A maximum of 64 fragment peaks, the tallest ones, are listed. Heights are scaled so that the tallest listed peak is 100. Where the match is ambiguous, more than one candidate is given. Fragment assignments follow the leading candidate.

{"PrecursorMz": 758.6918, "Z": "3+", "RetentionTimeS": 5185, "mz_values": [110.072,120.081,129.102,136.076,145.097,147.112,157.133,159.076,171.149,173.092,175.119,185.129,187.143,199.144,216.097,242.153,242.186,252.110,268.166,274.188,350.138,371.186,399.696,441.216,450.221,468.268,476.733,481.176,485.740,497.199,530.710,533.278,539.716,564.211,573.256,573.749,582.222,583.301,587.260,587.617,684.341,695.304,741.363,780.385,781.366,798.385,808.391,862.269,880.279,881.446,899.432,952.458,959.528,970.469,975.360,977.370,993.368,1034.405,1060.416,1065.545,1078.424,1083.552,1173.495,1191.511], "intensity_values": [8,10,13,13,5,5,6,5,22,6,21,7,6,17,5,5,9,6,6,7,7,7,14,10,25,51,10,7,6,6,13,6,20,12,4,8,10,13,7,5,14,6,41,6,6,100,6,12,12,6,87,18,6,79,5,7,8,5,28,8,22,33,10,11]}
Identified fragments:
ion	m/z
y1 +R	175.119
y2 +V	274.188
y4 +GH	468.268
y6 +TD	684.341
y7 +G	741.363
y7^2	371.186
y8 +G	798.385
y8^2	399.696
y9 +T	899.432
y9^2	450.221
y10 +A	970.469
y10^2	485.740
y11 +L	1083.552
b2 +VV	199.144
b3 +C[+47.9847]	350.138
b8	977.370
b9 +T	1078.424
b9^2	539.716
b10 +L	1191.511
y8-NH3	781.366
y9-H2O^2	441.216
y10-H2O	952.458
y10-H2O^2	476.733
y11-H2O	1065.545
y11-H2O^2	533.278
b9-H2O	1060.416
b9-H2O^2	530.710
b10-H2O	1173.495
a2	171.149
internal-AT-CO	145.097
internal-LA-CO	157.133
internal-TG	159.076
internal-AT	173.092
internal-LA	185.129
internal-NT	216.097
internal-NH	252.110
internal-NHDN	481.176
H immonium	110.072
F immonium	120.081
Putative IDs: {"VVC[+47.9847]FNHDNTLLATGGTDGHVR": "90%"}
PTMs: trioxidation on C3 | Formula: C94H148N30O34S | Monoisotopic mass: 2273.0495 Da | Mass error: +1.8 ppm | Bond coverage: 13 of 20 | Protein's organism: Mus musculus | Measured neutral mass: 2273.054 Da | Residues whose order the peaks leave open: F4-N8, T16-D17, G18-H19

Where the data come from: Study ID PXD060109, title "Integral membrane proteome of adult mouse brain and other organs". In terms of species, the sample is from Mus musculus. Experimental condition: genotype: wild type; material: intestine; extract: integral membrane fraction (carbonate-extracted); time: adult. Proteins were proteolysed with trypsin.